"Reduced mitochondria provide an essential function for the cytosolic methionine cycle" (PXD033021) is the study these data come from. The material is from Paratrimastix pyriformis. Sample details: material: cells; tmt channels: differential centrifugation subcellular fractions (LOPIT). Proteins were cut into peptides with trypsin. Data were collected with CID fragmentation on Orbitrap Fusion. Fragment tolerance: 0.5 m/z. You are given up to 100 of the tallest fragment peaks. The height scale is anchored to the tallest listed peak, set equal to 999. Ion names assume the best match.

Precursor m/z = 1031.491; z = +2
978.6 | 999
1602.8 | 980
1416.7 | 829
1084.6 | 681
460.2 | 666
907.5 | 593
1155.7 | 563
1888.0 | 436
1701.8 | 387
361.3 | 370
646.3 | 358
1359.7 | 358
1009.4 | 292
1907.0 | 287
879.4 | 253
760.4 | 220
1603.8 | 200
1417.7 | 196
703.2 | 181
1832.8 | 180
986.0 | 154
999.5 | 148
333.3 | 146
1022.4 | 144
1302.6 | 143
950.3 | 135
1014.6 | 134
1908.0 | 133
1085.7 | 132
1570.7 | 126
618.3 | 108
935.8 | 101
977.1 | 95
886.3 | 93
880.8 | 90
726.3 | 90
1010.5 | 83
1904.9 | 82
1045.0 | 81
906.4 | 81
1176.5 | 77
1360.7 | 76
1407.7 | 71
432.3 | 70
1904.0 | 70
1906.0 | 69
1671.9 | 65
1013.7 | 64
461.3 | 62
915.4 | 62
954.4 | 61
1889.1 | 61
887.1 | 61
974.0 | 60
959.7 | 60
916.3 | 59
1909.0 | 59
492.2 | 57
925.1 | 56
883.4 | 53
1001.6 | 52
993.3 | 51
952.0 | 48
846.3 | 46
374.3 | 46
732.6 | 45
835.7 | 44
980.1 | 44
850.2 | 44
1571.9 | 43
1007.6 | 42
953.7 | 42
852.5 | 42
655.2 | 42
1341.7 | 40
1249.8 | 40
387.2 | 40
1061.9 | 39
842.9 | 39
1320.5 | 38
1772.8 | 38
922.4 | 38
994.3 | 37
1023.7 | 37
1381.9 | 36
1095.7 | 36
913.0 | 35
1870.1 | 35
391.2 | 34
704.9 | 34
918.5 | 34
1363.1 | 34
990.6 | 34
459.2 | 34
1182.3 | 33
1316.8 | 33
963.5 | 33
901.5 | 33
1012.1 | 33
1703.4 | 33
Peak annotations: 391.2 -> y3 +TDR, 492.2 -> y4 +T, 655.2 -> y5 +Y, 726.3 -> y6 +A, 886.3 -> y7 +C[+57.0215], 1084.6 -> y9 +PT, 1155.7 -> y10 +A, 1302.6 -> y11 +F, 1359.7 -> y12 +G, 1416.7 -> y13 +G, 1602.8 -> y14 +W, 1701.8 -> y15 +V, 361.3 -> b1 +[+229.1629]-M, 460.2 -> b2 +V, 646.3 -> b3 +W, 760.4 -> b5 +GG, 907.5 -> b6 +F, 978.6 -> b7 +A, 1407.7 -> b11, 1570.7 -> b12 +Y, 1671.9 -> b13 +T, 1772.8 -> b14 +T, 1888.0 -> b15 +D, 374.3 -> y3-NH3, 1341.7 -> y12-H2O, 333.3 -> a1, 432.3 -> a2, 618.3 -> a3, 732.6 -> a5, 879.4 -> a6, 1022.4 -> parent-H2O(2+), 461.3 -> b2 13C, 887.1 -> y7 13C, 1085.7 -> y9 13C, 1360.7 -> y12 13C, 1417.7 -> y13 13C, 1571.9 -> b12 13C, 1603.8 -> y14 13C, 1889.1 -> b15 13C
ID: [+229.1629]-MVWGGFAPTC[+57.0215]AYTTDR
Confidence: confident
Formula: C89[13C]4H137N22[15N]O26S2 | Calculated mass: 2060.9651 Da | Share of listed intensity explained: 70% | Neutral mass: 2060.967 Da | Termini: one end was not made by the enzyme | Order taken from the database: P8-T9